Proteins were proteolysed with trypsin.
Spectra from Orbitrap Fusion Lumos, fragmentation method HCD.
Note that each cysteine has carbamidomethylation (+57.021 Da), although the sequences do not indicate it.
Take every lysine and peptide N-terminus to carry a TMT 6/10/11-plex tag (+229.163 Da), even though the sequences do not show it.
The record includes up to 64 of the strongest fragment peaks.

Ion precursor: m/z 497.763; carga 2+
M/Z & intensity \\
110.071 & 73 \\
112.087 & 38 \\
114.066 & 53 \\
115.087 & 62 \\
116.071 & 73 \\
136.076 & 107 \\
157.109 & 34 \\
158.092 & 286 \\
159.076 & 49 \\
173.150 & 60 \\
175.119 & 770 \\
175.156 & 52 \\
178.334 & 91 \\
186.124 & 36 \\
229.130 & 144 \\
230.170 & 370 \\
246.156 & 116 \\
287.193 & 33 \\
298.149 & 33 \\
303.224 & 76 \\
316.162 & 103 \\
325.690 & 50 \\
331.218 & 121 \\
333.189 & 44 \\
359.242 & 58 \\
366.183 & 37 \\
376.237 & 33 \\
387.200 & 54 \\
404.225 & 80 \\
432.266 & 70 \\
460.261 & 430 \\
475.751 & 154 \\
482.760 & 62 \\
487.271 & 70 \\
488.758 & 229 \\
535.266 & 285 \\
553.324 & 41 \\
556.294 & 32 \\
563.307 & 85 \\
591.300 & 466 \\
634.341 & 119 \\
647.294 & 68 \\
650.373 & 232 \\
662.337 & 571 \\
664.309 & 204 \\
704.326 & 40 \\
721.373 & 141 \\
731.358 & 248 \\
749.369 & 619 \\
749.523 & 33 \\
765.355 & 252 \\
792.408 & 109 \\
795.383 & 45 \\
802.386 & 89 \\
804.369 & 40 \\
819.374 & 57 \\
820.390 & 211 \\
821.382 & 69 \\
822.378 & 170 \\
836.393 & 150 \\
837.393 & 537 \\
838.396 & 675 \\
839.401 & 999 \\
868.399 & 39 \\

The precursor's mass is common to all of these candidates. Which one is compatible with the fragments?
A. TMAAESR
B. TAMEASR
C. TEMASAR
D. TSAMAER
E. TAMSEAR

C
Count of matched b and y ions: 3 for A, 5 for B, 11 for C, 3 for D and 5 for E.

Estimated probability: 99%
Peak identities: [(112.09, "imm R-17"), (157.11, "y1-18"), (158.09, "y1-17"), (159.08, "internal AS"), (175.12, "y1"), (229.13, "y2-17"), (230.17, "cleaved tag"), (246.16, "y2"), (303.22, "a1"), (316.16, "y3-17"), (331.22, "b1"), (333.19, "y3"), (387.20, "y4-17"), (404.23, "y4"), (432.27, "a2"), (460.26, "b2"), (488.76, "prec-18^2+"), (535.27, "y5"), (563.31, "a3"), (591.30, "b3"), (634.34, "a4"), (662.34, "b4"), (664.31, "y6"), (721.37, "a5"), (731.36, "b5-18"), (749.37, "b5")]